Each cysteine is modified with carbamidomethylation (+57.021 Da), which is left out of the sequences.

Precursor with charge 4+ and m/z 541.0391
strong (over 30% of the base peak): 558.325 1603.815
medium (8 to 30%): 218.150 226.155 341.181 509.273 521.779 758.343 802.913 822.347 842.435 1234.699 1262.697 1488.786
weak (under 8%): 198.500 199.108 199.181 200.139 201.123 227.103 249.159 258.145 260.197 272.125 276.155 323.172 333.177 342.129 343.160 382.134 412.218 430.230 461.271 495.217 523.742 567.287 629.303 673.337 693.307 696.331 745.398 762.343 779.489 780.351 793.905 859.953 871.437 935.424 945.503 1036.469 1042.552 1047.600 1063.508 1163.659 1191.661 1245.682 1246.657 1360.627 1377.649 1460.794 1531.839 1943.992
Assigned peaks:
mz,ion
218.150,y2
333.177,y3
461.271,y4
558.325,y5
1047.600,b9
1191.661,b11
1262.697,b12
1488.786,b14
1603.815,b15
1943.992,b18
200.139,y2-H2O
201.123,y2-NH3
793.905,b15-NH3²⁺
199.181,a2
1163.659,a11
1234.699,a12
1460.794,a14
199.108,internal PE-CO
226.155,internal PK
227.103,internal PE
341.181,internal DPK
342.129,internal PED
412.218,internal PKDA
Proposed peptides:
1. LIANRPRPEGSAPEDPKDAK, probability 90%
Mods: none; Elemental formula: C92H153N29O31; Monoisotopic mass: 2160.1287 Da; Matched intensity: 61%; Bond coverage: 8 of 19; Organism: Sordaria macrospora; Observed mass: 2160.127 Da; Order not fixed by the main ion series: L1-E9, G10-S11, P13-E14, A19-K20

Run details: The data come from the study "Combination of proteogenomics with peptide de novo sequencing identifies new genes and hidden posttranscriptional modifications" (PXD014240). This sample is of Sordaria macrospora origin. Recorded for this sample: strain: R19027 (wild type); genotype: wild type; genome: PRJNA391581; material: mycelium; time: 7 days; medium: BMM liquid medium; method: trypsin digestion, pH 8. The digest was prepared with trypsin.